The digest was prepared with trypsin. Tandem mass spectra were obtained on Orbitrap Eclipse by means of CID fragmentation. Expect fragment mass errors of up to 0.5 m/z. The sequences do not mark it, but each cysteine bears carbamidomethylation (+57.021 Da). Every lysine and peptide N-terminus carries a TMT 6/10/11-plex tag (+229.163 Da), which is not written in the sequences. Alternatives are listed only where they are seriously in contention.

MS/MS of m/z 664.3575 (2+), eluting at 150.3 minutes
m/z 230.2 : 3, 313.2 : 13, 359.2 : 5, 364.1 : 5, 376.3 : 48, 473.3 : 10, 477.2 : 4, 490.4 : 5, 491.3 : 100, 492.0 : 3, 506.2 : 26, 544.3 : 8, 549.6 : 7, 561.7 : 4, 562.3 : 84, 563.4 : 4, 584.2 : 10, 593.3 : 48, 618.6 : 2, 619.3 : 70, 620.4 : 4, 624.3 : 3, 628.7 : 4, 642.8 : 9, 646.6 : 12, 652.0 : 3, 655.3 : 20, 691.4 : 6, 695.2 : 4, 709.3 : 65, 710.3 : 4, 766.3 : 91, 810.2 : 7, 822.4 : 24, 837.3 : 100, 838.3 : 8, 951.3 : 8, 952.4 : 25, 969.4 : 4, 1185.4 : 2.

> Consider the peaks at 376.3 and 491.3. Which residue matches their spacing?
That is a gap of 115.0, so it matches aspartate (D) (residue mass 115.0).

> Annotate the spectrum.
376.3: y1 +K
491.3: y2 +D
562.3: y3 +A
709.3: y4 +F
619.3: b3 +QCT
766.3: b4 +F
837.3: b5 +A
952.4: b6 +D
359.2: y1-NH3
473.3: y2-H2O
544.3: y3-H2O
691.4: y4-H2O
655.3: parent-H2O++
563.4: y3 M+1
620.4: b3 M+1
710.3: y4 M+1
838.3: b5 M+1

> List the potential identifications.
QCTFADK (99%)

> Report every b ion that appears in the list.
b3, b4, b5 and b6.